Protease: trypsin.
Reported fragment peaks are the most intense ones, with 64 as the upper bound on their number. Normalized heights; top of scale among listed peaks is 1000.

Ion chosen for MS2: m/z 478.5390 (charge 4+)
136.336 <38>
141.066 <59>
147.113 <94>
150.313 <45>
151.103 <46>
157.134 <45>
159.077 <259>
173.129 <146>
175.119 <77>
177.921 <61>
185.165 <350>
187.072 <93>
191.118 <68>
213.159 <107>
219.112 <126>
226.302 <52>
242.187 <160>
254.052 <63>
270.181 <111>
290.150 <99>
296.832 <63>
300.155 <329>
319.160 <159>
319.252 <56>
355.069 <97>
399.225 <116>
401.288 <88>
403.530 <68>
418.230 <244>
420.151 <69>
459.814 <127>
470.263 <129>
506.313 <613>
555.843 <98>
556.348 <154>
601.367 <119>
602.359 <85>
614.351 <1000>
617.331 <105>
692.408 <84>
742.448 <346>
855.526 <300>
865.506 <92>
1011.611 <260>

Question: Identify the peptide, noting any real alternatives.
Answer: DALVAFALVGVLKPVVGDK (very strong)

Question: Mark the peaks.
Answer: 147.113 y1, 159.077 a2, 185.165 int LV-28, 187.072 b2, 191.118 int AF-28, 213.159 int LV, 219.112 int AF, 242.187 int LK, 270.181 int LVG, 290.150 int AFA, 300.155 b3, 319.160 y3, 399.225 b4, 418.230 y4, 470.263 b5, 506.313 y10^2+, 555.843 y11^2+, 614.351 y6, 617.331 b6, 742.448 y7, 855.526 y8, 1011.611 y10

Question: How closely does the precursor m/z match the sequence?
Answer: The deviation from the calculated m/z of 478.5383 is +1.5 ppm.

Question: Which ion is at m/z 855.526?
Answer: The m/z 855.526 peak is y8, meaning the last 8 residues (LKPVVGDK), charge 1+.

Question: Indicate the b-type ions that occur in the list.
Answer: b2, b3, b4, b5 and b6.

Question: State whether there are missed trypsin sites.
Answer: No site was missed.